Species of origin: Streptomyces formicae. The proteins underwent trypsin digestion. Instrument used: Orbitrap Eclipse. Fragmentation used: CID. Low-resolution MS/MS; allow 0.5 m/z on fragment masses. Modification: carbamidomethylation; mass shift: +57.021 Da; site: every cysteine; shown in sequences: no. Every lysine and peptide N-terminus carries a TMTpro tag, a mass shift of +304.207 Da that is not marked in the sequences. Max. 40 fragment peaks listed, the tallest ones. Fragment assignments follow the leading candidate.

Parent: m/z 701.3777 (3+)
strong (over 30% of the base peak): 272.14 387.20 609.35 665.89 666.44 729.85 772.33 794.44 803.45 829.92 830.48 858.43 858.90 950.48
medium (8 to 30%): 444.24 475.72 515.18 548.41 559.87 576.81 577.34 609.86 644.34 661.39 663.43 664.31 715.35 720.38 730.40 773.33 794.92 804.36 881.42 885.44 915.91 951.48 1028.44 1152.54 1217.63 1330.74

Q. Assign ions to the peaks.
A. y2 = 272.14, y3 = 387.20, y4 = 444.24, y5 = 515.18, y6 = 644.34, y7 = 715.35, y8 = 772.33, y9 = 885.44, y12 = 1152.54, y12++ = 576.81, b4 = 661.39, b6 = 803.45, b7 = 950.48, b7++ = 475.72, b9++ = 559.87, b10 = 1217.63, b10++ = 609.35, b11 = 1330.74, b11++ = 665.89, b13++ = 729.85, b14++ = 794.44, b15++ = 829.92, b16++ = 858.43, b17++ = 915.91, y8 isotope = 773.33, b6 isotope = 804.36, b7 isotope = 951.48

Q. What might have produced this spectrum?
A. LGDAAAFPAVLGAEAGDPR
How sure: 0.99
Alternative assignments: nothing close

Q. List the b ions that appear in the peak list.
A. b4, b6, b7, b9, b10, b11, b13, b14, b15, b16 and b17.

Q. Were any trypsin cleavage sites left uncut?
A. It has none.